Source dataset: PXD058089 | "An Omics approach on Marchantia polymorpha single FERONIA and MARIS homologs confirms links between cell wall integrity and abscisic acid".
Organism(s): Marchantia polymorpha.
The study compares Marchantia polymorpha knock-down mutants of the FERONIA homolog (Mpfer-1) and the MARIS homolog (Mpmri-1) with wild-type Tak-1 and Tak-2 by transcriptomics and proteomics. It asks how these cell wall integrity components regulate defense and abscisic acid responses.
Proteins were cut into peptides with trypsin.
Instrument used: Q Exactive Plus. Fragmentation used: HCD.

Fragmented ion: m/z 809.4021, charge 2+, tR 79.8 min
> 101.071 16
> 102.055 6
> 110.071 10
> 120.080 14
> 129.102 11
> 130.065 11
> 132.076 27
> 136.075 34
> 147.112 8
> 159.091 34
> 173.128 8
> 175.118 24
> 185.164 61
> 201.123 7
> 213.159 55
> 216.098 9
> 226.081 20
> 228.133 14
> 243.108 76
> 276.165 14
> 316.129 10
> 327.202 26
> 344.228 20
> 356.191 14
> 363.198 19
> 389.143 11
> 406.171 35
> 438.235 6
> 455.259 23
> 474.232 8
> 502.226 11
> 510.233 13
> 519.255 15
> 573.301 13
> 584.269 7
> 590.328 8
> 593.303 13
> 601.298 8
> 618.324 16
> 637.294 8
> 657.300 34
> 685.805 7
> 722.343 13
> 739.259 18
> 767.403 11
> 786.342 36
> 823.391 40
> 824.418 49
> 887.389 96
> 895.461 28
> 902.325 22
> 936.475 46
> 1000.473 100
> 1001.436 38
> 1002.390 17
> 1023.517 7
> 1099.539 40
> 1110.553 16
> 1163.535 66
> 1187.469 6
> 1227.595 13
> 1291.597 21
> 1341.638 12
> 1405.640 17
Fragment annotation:
y1: 175.12
y2: 276.17
y3: 363.20
y4: 510.23
y5: 657.30
y6: 786.34
y7: 887.39
y8: 1000.47
y9: 1163.54
y10: 1291.60
y11: 1405.64
b2: 213.16
b3: 327.20
b4: 455.26
b5: 618.32
y5-CH4SO: 593.30
y6-CH4SO: 722.34
y7-CH4SO: 823.39
y8-CH4SO: 936.48
y9-CH4SO: 1099.54
y10-CH4SO: 1227.60
y10-H2O²⁺: 637.29
y11-CH4SO: 1341.64
b4-NH3: 438.24
b5-NH3: 601.30
a2: 185.16
a5: 590.33
LN internal: 228.13
NQ internal: 243.11
LNQ internal: 356.19
NQY internal: 406.17
LNQY internal: 519.26
imm(Q): 101.07
imm(E): 102.06
imm(F): 120.08
imm(Y): 136.08
Proposed peptides: {"VLNQYLTEFM[+15.9949]STR": "99%"}
Chemical formula: C71H112N18O23S; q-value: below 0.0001; From protein: PsbP C-terminal domain-containing protein (AXG93_1881s1140, A0A176W5A0); Residues: 157-169; Organism: Marchantia polymorpha; Observed mass: 1616.790 Da; Order not shown by the fragments: V1-L2